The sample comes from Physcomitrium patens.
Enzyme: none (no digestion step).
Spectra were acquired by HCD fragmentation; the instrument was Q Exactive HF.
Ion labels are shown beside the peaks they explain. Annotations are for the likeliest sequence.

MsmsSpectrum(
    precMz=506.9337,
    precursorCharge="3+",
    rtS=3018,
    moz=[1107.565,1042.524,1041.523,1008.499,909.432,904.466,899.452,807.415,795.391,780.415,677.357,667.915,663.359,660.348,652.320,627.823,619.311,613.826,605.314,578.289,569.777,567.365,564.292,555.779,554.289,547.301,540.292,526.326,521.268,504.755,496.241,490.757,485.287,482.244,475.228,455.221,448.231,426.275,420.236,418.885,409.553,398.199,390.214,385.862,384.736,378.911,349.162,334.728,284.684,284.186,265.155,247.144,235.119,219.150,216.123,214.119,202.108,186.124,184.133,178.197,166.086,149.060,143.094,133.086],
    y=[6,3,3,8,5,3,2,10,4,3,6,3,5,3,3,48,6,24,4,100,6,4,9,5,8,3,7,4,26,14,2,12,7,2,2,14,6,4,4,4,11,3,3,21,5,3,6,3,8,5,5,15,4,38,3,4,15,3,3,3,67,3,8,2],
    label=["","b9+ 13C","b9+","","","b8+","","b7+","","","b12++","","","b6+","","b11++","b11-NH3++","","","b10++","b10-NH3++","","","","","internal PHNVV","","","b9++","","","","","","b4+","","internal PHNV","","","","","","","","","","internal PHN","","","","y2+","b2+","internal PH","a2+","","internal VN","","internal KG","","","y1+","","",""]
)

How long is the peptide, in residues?
Length: 13 residues.

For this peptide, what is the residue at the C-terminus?
Phenylalanine, written F.

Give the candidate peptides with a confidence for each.
FVNNKGFPHNVVF, almost certain, 99%

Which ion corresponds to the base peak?
For m/z 578.289, the assignment is b10++: the first 10 residues (FVNNKGFPHN), charge 2+.

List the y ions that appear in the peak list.
y1 and y2.

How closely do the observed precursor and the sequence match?
By calculation the m/z is 506.9333, which means an error of +0.9 ppm.

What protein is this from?
Plastocyanin, chloroplastic (PETE, Q9SXW9), residues 100 to 112 (not unique: other genes encoding it, 1).